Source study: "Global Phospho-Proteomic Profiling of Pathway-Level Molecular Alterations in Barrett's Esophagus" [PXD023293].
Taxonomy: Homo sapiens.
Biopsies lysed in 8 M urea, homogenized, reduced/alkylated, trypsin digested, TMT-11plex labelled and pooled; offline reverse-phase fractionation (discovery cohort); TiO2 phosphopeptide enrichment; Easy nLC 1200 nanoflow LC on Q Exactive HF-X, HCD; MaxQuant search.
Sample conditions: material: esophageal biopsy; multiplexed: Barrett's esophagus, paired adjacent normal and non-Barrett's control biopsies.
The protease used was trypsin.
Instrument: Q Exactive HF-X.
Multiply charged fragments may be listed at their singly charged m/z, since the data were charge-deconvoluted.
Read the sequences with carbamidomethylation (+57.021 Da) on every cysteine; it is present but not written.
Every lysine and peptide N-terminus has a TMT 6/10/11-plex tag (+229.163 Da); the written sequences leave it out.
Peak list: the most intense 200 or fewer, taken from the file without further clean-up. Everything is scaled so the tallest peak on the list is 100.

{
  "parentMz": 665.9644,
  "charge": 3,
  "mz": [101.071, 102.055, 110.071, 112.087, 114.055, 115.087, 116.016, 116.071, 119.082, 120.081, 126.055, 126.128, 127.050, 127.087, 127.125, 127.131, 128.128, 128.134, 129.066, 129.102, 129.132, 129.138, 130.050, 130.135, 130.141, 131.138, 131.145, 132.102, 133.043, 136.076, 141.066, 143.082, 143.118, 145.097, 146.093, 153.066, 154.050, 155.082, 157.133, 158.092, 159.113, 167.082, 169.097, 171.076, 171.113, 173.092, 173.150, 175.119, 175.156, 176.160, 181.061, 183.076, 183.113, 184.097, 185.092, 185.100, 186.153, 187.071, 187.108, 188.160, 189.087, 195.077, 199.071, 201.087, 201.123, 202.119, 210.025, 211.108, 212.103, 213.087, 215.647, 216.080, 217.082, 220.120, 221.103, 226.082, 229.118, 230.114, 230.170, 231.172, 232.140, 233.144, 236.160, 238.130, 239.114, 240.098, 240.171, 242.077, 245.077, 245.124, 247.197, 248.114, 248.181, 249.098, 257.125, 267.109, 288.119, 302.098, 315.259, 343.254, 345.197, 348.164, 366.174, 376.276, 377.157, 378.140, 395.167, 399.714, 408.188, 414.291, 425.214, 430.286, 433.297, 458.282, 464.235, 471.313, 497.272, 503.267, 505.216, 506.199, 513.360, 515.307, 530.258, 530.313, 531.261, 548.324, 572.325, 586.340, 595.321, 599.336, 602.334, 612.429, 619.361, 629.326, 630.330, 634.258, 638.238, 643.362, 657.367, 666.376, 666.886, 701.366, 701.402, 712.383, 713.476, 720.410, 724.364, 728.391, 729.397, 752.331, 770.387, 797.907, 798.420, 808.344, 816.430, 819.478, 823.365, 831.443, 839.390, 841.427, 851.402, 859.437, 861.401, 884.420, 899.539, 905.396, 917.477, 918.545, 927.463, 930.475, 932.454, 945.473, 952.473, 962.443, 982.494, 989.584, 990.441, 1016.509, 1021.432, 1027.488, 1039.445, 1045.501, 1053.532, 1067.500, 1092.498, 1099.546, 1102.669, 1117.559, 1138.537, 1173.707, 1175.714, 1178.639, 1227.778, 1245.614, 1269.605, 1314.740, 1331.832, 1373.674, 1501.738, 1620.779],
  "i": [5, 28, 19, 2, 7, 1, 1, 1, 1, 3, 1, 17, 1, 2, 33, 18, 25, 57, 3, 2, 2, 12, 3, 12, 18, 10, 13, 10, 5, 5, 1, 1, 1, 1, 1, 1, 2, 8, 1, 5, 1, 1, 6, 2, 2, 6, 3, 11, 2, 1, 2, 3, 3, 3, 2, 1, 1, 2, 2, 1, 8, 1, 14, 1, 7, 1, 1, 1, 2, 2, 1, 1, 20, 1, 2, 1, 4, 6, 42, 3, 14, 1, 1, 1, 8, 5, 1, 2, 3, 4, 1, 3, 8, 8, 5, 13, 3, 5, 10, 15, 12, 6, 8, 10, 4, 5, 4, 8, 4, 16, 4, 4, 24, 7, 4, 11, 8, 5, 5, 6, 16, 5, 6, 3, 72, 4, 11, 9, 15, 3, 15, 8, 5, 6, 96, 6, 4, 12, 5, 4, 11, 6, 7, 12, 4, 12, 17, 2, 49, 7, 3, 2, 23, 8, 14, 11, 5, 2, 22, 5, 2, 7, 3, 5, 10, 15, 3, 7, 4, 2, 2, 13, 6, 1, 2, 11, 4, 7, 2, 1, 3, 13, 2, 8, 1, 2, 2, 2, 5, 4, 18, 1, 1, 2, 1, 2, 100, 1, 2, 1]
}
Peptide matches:
1. DINECETPGICMN(deam)GR (85%)
2. anything else (15%)
Chemical formula: C76[13C]4H131N22[15N]O30S3 | Calculated monoisotopic mass: 1994.8699 Da | Precursor error: +0.7 ppm | Intensity explained: 25% | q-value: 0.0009 | From protein: Fibrillin-1 (FBN1, P35555) | Position in protein: 613-627 | Neutral mass: 1994.871 Da | Residues whose order the peaks leave open: G9-I10, C11-N13
Fragment annotation: 128.134 = tag reporter; 230.170 = whole tag; 127.125 = tag reporter; 102.055 = immonium E; 128.128 = tag reporter; 130.141 = tag reporter; 127.131 = tag reporter; 126.128 = tag reporter; 905.396 = y8; 232.140 = y2; 131.145 = tag reporter; 130.135 = tag reporter; 345.197 = b1; 129.138 = tag reporter; 175.119 = y1; 572.325 = b3; 131.138 = tag reporter; 808.344 = y7; 458.282 = b2; 701.366 = b4; 133.043 = immonium C(cam); 158.092 = y1-NH3; 430.286 = a2; 638.238 = y5; 990.441 = b6; 861.401 = b5; 231.172 = whole tag iso1; 112.087 = immonium R-NH3; 129.132 = tag reporter; 233.144 = y2 iso1; 962.443 = a6